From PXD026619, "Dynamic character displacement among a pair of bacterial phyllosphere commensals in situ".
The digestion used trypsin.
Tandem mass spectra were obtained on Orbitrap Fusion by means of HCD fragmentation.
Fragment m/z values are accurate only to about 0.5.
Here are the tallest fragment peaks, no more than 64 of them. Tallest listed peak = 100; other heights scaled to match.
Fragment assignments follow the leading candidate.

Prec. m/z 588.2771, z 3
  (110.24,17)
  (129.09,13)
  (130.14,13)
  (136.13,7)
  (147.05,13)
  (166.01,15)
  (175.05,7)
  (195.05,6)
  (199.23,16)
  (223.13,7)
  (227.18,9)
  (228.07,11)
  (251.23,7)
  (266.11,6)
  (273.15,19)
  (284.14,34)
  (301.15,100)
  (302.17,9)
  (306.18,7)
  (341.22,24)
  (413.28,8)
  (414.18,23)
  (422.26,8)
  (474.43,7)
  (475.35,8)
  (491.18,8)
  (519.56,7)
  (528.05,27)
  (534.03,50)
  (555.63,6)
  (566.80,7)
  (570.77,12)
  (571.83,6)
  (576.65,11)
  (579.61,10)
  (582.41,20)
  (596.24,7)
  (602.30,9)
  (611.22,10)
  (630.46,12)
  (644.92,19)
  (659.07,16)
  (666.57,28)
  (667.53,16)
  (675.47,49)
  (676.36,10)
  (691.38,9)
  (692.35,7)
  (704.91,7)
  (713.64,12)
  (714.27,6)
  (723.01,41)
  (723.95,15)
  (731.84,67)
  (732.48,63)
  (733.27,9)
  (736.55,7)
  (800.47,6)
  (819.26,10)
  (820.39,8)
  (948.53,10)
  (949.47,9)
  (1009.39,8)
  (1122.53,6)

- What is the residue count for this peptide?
  It contains 15 residues.

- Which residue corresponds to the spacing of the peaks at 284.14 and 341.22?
  The interval measures 57.08 and matches glycine (G), residue mass 57.02.

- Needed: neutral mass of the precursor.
  The value is 1761.809 Da, the product of (m/z − 1.00728) and 3.

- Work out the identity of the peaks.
  110.24	immonium H
129.09	y1-18
147.05	y1
266.11	y2-18
273.15	a2
284.14	y2
301.15	b2
341.22	y3
414.18	b3
534.03	y14^3
582.41	p-18^3
596.24	y10^2
675.47	y12^2
714.27	y6-18
723.01	y13-18^2
731.84	y13^2

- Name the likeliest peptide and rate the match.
  YHLGTSTDREFDGHK
Estimated probability: 99%

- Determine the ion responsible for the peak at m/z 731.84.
  m/z 731.84 is identified as y13^2, representing the last 13 residues (LGTSTDREFDGHK), charge 2+.

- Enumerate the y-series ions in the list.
  y1, y2, y3, y10, y12, y13 and y14.

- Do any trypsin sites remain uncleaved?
  The chain stayed uncut after R9, which makes 1.

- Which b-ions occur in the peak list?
  b2 and b3.